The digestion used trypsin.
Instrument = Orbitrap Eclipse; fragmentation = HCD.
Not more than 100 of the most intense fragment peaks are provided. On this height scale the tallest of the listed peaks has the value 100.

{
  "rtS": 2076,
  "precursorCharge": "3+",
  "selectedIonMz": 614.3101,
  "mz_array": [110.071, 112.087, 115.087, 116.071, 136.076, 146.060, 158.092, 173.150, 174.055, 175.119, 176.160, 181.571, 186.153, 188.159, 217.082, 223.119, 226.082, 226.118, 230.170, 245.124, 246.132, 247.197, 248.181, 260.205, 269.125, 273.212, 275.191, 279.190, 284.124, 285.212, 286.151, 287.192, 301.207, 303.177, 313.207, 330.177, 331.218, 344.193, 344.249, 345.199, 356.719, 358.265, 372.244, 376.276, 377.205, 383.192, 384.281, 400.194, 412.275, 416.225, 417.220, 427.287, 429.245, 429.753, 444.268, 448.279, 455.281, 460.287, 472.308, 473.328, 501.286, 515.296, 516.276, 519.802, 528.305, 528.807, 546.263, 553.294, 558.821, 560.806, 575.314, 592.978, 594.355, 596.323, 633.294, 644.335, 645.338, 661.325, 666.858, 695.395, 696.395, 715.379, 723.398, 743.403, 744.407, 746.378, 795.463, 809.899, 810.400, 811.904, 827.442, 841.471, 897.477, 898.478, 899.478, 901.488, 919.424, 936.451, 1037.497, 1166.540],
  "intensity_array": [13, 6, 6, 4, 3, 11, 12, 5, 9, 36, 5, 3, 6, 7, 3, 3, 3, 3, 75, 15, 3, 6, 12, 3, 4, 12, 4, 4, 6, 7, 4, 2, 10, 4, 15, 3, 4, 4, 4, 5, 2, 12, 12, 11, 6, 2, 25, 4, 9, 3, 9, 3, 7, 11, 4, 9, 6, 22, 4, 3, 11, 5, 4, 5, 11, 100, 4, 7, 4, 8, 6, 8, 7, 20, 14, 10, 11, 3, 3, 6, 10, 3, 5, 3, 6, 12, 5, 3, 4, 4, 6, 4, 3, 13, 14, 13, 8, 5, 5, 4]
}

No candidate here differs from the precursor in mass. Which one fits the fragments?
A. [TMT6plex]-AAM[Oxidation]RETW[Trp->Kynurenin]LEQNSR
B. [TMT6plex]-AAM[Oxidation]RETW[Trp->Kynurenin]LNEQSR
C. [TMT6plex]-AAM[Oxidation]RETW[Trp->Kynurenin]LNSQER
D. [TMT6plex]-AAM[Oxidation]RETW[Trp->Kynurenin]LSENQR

D fits best. Count of matched b and y ions: 8 for A, 8 for B, 8 for C and 11 for D.

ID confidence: 0.90
Explained peaks: 230.170 -> whole tag; 175.119 -> y1; 633.294 -> y5; 273.212 -> a1; 372.244 -> b2; 746.378 -> y6; 158.092 -> y1-NH3; 301.207 -> b1; 417.220 -> y3; 919.424 -> y7-NH3; 592.978 -> p-CH4SO 3+; 455.281 -> b3-CH4SO; 112.087 -> imm. R-NH3; 936.451 -> y7; 1037.497 -> y8; 400.194 -> y3-NH3; 344.249 -> a2; 841.471 -> b6-CH4SO; 1166.540 -> y9; 286.151 -> y2-NH3; 303.177 -> y2; 546.263 -> y4